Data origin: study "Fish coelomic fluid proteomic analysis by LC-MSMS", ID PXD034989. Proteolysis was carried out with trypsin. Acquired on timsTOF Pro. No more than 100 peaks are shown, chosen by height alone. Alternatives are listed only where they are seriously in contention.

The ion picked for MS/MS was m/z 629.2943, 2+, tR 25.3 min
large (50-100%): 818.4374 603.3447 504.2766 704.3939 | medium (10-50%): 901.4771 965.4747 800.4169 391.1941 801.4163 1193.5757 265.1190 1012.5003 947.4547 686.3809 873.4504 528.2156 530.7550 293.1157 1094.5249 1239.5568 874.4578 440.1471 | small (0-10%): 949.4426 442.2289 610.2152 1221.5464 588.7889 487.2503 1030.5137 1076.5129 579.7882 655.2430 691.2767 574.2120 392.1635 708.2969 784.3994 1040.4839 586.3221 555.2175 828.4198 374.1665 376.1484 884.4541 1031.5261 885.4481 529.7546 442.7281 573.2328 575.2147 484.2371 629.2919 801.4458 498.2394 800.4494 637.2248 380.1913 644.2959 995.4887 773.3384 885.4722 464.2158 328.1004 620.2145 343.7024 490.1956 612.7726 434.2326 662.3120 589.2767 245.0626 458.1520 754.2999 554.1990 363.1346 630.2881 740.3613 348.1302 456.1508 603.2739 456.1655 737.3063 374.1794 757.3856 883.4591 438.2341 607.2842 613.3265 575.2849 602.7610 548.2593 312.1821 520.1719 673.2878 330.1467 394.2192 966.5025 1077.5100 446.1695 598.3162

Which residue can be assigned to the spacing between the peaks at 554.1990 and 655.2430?
Between the peaks lies a gap of 101.0440, matching threonine (T), for which the residue mass is 101.0477.

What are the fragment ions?
265.1190 → a2
293.1157 → b2
343.7024 → y6-H2O 2+
363.1346 → int M(ox)NT
374.1665 → y3-NH3
376.1484 → b3-CH4SO
391.1941 → y3
440.1471 → b3
487.2503 → y4-NH3
490.1956 → b4-CH4SO
504.2766 → y4
554.1990 → b4
586.3221 → y5-NH3
603.3447 → y5
629.2919 → precursor 2+
637.2248 → b5-H2O
655.2430 → b5
686.3809 → y6-H2O
704.3939 → y6
754.2999 → b6
800.4169 → y7-H2O
801.4163 → y7-H2O isotope
818.4374 → y7
901.4771 → y8-CH4SO
947.4547 → y8-H2O
965.4747 → y8
1030.5137 → y9-CH4SO
1031.5261 → y9-CH4SO isotope
1076.5129 → y9-H2O
1077.5100 → y9-H2O isotope
1094.5249 → y9

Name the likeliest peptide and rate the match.
YEM(ox)NTVLSER - almost certain

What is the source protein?
Complement C3-like (LOC116058019, A0A8C9YVH1, Sander lucioperca), residues 1416 to 1425; number of other genes with the same peptide: 12.

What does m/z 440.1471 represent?
The peak at m/z 440.1471 comes from b3, that is, the first 3 residues (YEM), charge 1+.

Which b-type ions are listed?
b2, b3, b4, b5 and b6.